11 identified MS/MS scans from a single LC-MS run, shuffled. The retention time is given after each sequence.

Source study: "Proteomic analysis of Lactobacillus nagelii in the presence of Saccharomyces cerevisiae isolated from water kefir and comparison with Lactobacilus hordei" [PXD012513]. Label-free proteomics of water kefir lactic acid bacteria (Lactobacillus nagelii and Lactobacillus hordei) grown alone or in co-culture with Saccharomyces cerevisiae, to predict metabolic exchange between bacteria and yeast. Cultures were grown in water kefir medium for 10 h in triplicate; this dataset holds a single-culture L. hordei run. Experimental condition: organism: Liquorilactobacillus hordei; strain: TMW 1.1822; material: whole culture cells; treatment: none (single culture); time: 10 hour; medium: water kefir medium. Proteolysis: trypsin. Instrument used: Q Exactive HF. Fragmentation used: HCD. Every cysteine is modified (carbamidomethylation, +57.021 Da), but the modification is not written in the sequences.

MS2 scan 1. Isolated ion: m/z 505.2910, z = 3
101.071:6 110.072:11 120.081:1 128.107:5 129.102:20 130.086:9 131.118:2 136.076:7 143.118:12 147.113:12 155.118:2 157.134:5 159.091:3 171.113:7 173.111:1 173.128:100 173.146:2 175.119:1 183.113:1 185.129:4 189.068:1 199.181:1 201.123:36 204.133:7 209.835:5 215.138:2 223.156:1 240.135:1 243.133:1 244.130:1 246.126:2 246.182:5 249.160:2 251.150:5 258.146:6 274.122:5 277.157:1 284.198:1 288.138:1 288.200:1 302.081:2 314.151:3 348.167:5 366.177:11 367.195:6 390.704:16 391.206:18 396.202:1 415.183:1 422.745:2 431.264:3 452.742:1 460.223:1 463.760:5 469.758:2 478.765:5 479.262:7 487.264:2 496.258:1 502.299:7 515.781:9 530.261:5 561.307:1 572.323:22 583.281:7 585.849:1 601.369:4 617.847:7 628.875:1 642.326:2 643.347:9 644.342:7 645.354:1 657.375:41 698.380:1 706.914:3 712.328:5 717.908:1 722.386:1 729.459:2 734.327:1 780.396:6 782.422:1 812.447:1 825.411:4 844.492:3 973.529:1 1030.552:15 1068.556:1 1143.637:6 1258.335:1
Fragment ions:
y1 +K: 147.113
y2 +V: 246.182
y4 +GQ: 431.264
y5 +A: 502.299
y6 +V: 601.369
y7 +K: 729.459
y8 +D: 844.492
y8++: 422.745
y9 +E: 973.529
y9++: 487.264
y10 +G: 1030.552
y10++: 515.781
y11 +I: 1143.637
y11++: 572.323
y12++ +I: 628.875
y13++ +G: 657.375
y14++ +V: 706.914
b2 +TV: 201.123
b3 +G: 258.146
y1-H2O: 129.102
y1-NH3: 130.086
y9-NH3++: 478.765
b2-H2O: 183.113
b3-H2O: 240.135
a2: 173.128
internal GI-CO: 143.118
internal GI: 171.113
internal DK: 244.130
internal GII: 284.198
internal IGED: 415.183
imm. Q: 101.071
Suggested sequence: TVGIIGEDKVAGQVK (confidence 99%)
Elution time: 55.8 minutes

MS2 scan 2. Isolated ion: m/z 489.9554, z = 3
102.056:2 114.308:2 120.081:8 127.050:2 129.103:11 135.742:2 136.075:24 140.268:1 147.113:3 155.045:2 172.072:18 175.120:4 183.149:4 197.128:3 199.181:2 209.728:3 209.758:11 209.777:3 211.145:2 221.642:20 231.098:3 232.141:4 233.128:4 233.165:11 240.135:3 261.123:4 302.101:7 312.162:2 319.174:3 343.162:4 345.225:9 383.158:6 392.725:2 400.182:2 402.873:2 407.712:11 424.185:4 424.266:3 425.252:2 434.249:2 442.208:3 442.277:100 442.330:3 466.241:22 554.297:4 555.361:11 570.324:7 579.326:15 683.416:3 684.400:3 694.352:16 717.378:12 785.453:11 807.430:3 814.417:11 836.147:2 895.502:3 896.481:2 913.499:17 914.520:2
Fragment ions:
y1 +R: 175.120
y2 +G: 232.141
y3 +L: 345.225
y4 +P: 442.277
y4++: 221.642
y5 +I: 555.361
y6 +E: 684.400
y7 +T: 785.453
b5: 570.324
b8 +LTE: 913.499
y4-H2O: 424.266
y4-NH3: 425.252
b2-NH3: 211.145
b8-NH3: 896.481
internal TE: 231.098
internal DQV: 343.162
imm. E: 102.056
Suggested sequence: VKDQVLTEIPLGR (confidence 99%)
Elution time: 73.9 minutes

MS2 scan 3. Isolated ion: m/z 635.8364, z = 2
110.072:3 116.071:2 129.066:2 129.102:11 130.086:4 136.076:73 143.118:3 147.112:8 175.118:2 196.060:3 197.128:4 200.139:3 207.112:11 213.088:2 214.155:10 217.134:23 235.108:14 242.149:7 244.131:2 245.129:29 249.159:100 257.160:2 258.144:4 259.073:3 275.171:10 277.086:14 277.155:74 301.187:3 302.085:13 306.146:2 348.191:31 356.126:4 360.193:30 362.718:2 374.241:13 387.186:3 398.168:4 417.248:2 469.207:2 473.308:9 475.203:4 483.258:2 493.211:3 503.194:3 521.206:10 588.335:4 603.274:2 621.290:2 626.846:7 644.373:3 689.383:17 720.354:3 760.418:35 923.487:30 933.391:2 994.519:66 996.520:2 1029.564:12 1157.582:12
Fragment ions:
y1 +K: 147.112
y2 +Q: 275.171
y3 +V: 374.241
y4 +V: 473.308
y5 +D: 588.335
y6 +T: 689.383
y7 +A: 760.418
y8 +Y: 923.487
y9 +A: 994.519
y10 +Y: 1157.582
b2 +IY: 277.155
b3 +A: 348.191
y1-H2O: 129.102
y1-NH3: 130.086
y2-H2O: 257.160
y2-NH3: 258.144
a2: 249.159
internal YA-CO: 207.112
internal YA: 235.108
internal AYA: 306.146
internal ATDV: 387.186
internal YAY: 398.168
internal YAYA: 469.207
imm. Y: 136.076
Suggested sequence: IYAYATDVVQK (confidence 99%)
Elution time: 57.8 minutes

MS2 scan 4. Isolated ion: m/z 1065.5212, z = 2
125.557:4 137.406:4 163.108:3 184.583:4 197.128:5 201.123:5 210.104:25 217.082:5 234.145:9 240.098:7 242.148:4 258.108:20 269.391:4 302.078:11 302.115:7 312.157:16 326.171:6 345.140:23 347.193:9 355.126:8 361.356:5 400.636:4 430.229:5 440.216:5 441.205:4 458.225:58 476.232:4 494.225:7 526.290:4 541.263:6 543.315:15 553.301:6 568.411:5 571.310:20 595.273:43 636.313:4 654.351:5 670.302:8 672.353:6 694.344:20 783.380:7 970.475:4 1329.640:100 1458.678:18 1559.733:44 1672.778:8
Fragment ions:
y2 +SK: 234.145
y4 +ME: 494.225
y5 +T: 595.273
y6 +V: 694.344
y8 +YI: 970.475
y11 +PFD: 1329.640
y12 +E: 1458.678
y13 +T: 1559.733
b2 +LS: 201.123
b4 +EQ: 458.225
b5 +I: 571.310
b6 +T: 672.353
b3-H2O: 312.157
b4-H2O: 440.216
b4-NH3: 441.205
b5-H2O: 553.301
b6-H2O: 654.351
b7-H2O: 783.380
a4: 430.229
a5: 543.315
internal SE: 217.082
internal EQ-H2O: 240.098
internal QI: 242.148
internal EQ: 258.108
internal SEQ: 345.140
Suggested sequence: LSEQITEPFDYIVTMESK (confidence 99%)
Elution time: 113.4 minutes

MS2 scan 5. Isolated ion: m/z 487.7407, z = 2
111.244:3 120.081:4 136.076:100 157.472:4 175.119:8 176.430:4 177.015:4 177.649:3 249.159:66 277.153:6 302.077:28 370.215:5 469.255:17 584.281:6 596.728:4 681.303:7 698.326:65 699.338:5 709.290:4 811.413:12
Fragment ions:
y1 +R: 175.119
y3 +FF: 469.255
y4 +D: 584.281
y5 +N: 698.326
y6 +L: 811.413
b2 +YL: 277.153
y5-NH3: 681.303
a2: 249.159
imm. F: 120.081
imm. Y: 136.076
Suggested sequence: YLNDFFR (confidence 99%)
Elution time: 83.3 minutes

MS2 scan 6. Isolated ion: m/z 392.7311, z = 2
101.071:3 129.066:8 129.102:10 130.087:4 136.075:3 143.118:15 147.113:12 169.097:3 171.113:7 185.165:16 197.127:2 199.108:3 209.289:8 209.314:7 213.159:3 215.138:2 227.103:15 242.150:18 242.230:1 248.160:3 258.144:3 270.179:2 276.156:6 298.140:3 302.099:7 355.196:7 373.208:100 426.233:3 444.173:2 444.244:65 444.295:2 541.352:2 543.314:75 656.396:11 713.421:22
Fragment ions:
y1 +K: 147.113
y2 +E: 276.156
y3 +P: 373.208
y4 +A: 444.244
y5 +V: 543.314
y6 +I: 656.396
y7 +G: 713.421
b2 +AG: 129.066
b3 +I: 242.150
y1-H2O: 129.102
y1-NH3: 130.087
y2-H2O: 258.144
y3-H2O: 355.196
y4-H2O: 426.233
a2: 101.071
internal GI-CO: 143.118
internal AP: 169.097
internal GI: 171.113
internal IV-CO: 185.165
internal PE-CO: 199.108
internal IV: 213.159
internal PE: 227.103
internal GIV: 270.179
internal APE: 298.140
Suggested sequence: AGIVAPEK (confidence 99%)
Elution time: 32.6 minutes

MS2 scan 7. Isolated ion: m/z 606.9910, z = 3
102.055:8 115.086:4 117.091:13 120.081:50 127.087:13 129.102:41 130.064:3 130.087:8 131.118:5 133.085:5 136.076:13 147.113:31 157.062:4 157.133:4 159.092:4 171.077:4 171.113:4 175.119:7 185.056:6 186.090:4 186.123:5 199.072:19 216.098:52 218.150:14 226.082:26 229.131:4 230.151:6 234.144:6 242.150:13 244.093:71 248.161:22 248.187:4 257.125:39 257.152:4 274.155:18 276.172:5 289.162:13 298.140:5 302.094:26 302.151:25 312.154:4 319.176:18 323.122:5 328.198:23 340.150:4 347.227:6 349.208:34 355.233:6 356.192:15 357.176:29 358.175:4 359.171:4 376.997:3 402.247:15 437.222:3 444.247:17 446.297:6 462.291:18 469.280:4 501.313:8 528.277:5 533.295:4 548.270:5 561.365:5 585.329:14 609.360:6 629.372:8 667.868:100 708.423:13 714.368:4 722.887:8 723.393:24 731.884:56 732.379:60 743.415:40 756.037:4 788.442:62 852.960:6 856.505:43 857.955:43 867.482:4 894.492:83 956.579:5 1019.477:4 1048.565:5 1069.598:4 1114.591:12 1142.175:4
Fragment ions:
y1 +K: 147.113
y2 +T: 248.161
y3 +T: 349.208
y4 +I: 462.291
y5 +V: 561.365
y7++ +EL: 402.247
y11++: 667.868
y13++ +LQ: 788.442
y14++ +E: 852.960
b2 +NE: 244.093
b3 +L: 357.176
y1-H2O: 129.102
y1-NH3: 130.087
y2-H2O: 230.151
y12-H2O++: 722.887
y12-NH3++: 723.393
b2-H2O: 226.082
b3-NH3: 340.150
a2: 216.098
imm. E: 102.055
imm. Y: 136.076
Suggested sequence: NELQPYRDELVITTK (confidence 99%)
Elution time: 70.2 minutes

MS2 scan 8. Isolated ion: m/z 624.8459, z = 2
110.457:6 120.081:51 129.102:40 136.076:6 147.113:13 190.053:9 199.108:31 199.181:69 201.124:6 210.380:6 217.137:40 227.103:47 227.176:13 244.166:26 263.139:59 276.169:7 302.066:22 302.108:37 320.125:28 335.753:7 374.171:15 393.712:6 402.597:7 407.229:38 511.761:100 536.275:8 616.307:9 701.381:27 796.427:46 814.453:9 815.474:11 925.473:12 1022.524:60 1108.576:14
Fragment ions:
y1 +K: 147.113
y3 +PY: 407.229
y4 +E: 536.275
y6 +FI: 796.427
y7 +E: 925.473
y8 +P: 1022.524
y8++: 511.761
b2 +LL: 227.176
y1-H2O: 129.102
a2: 199.181
internal PE-CO: 199.108
internal PE: 227.103
internal PEF: 374.171
imm. F: 120.081
imm. Y: 136.076
Suggested sequence: LLPEFIEPYK (confidence 99%)
Elution time: 91.6 minutes

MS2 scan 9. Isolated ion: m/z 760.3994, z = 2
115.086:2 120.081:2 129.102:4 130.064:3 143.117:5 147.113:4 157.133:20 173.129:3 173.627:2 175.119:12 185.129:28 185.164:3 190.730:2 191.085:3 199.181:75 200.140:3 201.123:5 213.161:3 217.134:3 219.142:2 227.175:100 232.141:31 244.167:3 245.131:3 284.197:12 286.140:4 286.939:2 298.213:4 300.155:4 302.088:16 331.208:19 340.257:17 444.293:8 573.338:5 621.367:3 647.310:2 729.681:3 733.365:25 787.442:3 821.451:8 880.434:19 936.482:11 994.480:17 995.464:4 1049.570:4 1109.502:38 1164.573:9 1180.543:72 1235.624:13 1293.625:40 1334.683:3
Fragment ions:
y1 +R: 175.119
y2 +G: 232.141
y3 +V: 331.208
y4 +I: 444.293
y5 +E: 573.338
y6 +C: 733.365
y7 +F: 880.434
y8 +N: 994.480
y9 +D: 1109.502
y10 +A: 1180.543
y11 +I: 1293.625
y11++: 647.310
b2 +IL: 227.175
b3 +I: 340.257
b7: 787.442
a2: 199.181
internal IA-CO: 157.133
internal IA: 185.129
internal IV-CO: 185.164
internal IV: 213.161
internal LIA: 298.213
internal IAD: 300.155
imm. F: 120.081
Suggested sequence: ILIADNFCEIVGR (confidence 99%)
Elution time: 98.2 minutes

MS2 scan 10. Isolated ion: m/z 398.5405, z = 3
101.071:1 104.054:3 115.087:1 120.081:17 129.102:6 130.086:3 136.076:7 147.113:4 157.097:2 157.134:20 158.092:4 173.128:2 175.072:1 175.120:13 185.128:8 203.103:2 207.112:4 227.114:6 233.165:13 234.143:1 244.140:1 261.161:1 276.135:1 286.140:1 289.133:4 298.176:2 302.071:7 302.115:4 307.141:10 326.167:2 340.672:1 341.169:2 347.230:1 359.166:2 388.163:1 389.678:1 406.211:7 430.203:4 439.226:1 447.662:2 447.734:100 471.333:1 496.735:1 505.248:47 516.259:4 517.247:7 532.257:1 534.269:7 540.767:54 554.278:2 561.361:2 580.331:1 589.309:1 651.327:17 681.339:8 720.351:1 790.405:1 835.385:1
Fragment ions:
y1 +R: 175.120
y3++ +FM: 227.114
y4 +T: 554.278
y5 +P: 651.327
y5++: 326.167
y7++ +SR: 447.734
y8++ +D: 505.248
y9++ +A: 540.767
b2 +LA: 185.128
y1-NH3: 158.092
y2-NH3: 289.133
y6-NH3: 790.405
y7-NH3++: 439.226
y8-NH3++: 496.735
y9-NH3++: 532.257
a2: 157.134
internal SR: 244.140
internal DSR: 359.166
internal ADSR: 430.203
imm. M: 104.054
imm. F: 120.081
Suggested sequence: LADSRPTFMR (confidence 99%)
Elution time: 48.4 minutes

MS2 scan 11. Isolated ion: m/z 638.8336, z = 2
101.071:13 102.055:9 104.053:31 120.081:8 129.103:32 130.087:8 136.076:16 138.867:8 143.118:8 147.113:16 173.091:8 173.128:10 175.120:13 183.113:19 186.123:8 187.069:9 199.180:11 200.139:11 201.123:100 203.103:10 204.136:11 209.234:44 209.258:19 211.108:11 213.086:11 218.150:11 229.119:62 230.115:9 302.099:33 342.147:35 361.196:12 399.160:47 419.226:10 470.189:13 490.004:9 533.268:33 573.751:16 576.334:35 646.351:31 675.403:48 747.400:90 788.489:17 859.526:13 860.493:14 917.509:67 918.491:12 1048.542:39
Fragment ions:
y1 +K: 147.113
y2 +G: 204.136
y4 +SQ: 419.226
y5 +N: 533.268
y6 +L: 646.351
y7 +T: 747.400
y8 +L: 860.493
y9 +G: 917.509
y10 +M: 1048.542
b2 +EV: 229.119
y1-H2O: 129.103
y1-NH3: 130.087
y2-H2O: 186.123
b2-H2O: 211.108
b3-H2O: 342.147
a1: 102.055
a2: 201.123
imm. Q: 101.071
imm. M: 104.053
Suggested sequence: EVMGLTLNSQGK (confidence 99%)
Elution time: 65.4 minutes